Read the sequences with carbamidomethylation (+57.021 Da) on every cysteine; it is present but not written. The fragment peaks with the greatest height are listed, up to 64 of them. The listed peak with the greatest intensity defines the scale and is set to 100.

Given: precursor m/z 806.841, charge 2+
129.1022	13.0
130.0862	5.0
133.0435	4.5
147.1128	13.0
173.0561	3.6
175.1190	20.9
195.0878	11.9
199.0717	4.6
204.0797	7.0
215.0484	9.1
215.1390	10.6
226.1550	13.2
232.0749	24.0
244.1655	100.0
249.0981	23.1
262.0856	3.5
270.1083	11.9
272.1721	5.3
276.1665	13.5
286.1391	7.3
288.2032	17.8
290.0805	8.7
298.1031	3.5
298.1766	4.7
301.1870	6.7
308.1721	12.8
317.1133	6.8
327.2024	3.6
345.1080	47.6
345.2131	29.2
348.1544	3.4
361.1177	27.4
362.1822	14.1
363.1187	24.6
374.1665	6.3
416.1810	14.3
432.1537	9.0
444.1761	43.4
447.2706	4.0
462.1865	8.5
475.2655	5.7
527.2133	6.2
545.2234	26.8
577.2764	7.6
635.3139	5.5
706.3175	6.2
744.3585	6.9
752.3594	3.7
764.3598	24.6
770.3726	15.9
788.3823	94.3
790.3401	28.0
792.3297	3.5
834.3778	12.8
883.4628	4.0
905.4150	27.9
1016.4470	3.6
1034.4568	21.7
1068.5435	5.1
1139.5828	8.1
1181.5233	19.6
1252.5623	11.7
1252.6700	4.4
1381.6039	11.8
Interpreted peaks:
y2: 288.2032
y4: 577.2764
y5: 706.3175
y6: 834.3778
y7: 905.4150
y8: 1034.4568
y9: 1181.5233
y10: 1252.5623
y11: 1381.6039
b2: 232.0749
b3: 361.1177
b4: 432.1537
y8-H2O: 1016.4470
a2: 204.0797
int. EAF: 348.1544
immonium C(cam): 133.0435
Proposed sequence: ACEAFEAQECERI - 0.99
Theoretical neutral mass: 1611.6657 Da
Matched intensity: 22%
Source protein: Proline-serine-threonine phosphatase-interacting protein 2 (PSTPIP2, Q9H939)
Taxon: Homo sapiens
Neutral mass: 1611.667 Da

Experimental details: Material from Homo sapiens was analysed. Recorded for this sample: clinical group: histologically normal; time: adult; material: monocytes; extract: basic reversed-phase peptide fractionation; method: basic reversed-phase fractionation, LTQ Orbitrap Elite; fraction: 08. Fragmented by HCD.